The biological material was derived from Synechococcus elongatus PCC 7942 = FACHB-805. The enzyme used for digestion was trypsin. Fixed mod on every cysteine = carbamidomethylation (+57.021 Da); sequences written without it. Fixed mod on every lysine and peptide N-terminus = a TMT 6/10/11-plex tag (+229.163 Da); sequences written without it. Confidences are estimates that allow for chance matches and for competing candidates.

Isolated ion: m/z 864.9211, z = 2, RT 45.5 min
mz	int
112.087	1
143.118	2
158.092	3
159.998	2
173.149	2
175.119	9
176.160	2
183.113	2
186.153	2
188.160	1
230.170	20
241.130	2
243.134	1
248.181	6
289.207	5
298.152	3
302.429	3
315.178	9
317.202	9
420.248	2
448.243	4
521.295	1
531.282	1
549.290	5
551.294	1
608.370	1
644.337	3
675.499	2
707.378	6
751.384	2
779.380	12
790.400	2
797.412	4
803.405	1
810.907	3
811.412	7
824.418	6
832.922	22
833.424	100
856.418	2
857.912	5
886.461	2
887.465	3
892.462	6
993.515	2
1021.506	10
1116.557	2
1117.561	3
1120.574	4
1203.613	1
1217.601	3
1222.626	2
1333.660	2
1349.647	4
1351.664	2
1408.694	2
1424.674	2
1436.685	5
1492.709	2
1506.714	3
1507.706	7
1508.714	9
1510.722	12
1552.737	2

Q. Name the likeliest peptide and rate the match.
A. SMTTELEVTEGM[+15.9949]R - 99%

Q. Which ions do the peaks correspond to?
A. 112.087 is R-NH3 immonium, 158.092 is y_1-NH3, 175.119 is y_1, 230.170 is intact tag, 289.207 is a_1, 315.178 is y_3-CH4SO, 317.202 is b_1, 420.248 is a_2, 448.243 is b_2, 521.295 is a_3, 531.282 is b_3-H2O, 549.290 is b_3, 644.337 is y_6-CH4SO, 751.384 is a_5, 779.380 is b_5, 832.922 is precursor-CH4SO++, 886.461 is y_8-CH4SO, 892.462 is b_6, 993.515 is a_7, 1021.506 is b_7, 1116.557 is y_10-CH4SO, 1120.574 is b_8, 1203.613 is b_9-H2O, 1217.601 is y_11-CH4SO

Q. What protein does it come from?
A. Chaperonin GroEL (groEL, P22879), residues 181 to 193; it is shared, with other genes numbering 1.

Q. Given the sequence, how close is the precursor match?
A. The mass error is +0.2 ppm, as the calculated m/z is 864.9209.